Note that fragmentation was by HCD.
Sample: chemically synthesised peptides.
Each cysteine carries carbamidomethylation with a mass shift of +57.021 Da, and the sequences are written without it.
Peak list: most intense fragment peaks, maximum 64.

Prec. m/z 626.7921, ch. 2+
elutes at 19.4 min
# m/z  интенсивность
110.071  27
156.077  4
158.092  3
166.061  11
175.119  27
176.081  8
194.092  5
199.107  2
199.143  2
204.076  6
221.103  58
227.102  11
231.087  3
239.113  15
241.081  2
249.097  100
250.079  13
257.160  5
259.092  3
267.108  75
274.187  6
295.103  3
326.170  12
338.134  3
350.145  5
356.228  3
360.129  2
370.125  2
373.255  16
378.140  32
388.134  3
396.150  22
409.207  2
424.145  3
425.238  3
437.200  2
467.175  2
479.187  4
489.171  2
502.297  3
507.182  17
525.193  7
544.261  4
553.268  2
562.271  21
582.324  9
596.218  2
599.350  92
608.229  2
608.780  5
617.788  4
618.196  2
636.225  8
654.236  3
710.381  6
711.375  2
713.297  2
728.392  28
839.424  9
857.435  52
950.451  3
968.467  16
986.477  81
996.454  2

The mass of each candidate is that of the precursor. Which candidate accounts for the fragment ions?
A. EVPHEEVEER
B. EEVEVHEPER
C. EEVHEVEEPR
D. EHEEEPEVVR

(D)
Counting the matched b and y ions gives 3 for A, 3 for B, 3 for C and 13 for D.

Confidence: 0.99
Explained peaks: 110.071 (Imm-H) | 158.092 (y1-NH3) | 175.119 (y1) | 199.107 (int(EP-CO)) | 199.143 (int(VV)) | 227.102 (int(EP)) | 239.113 (a2) | 241.081 (int(EE-H2O)) | 249.097 (b2-H2O) | 257.160 (y2-NH3) | 259.092 (int(EE)) | 267.108 (b2) | 274.187 (y2) | 326.170 (int(PEV)) | 356.228 (y3-NH3) | 370.125 (int(EEE-H2O)) | 373.255 (y3) | 378.140 (b3-H2O) | 388.134 (int(EEE)) | 396.150 (b3) | 425.238 (int(PEVV)) | 502.297 (y4) | 507.182 (b4-H2O) | 525.193 (b4) | 553.268 (y9-H2O²⁺) | 562.271 (y9²⁺) | 582.324 (y5-NH3) | 599.350 (y5) | 617.788 (precursor-H2O²⁺) | 636.225 (b5-H2O) | 654.236 (b5) | 710.381 (y6-H2O) | 728.392 (y6) | 839.424 (y7-H2O) | 857.435 (y7) | 968.467 (y8-H2O) | 986.477 (y8)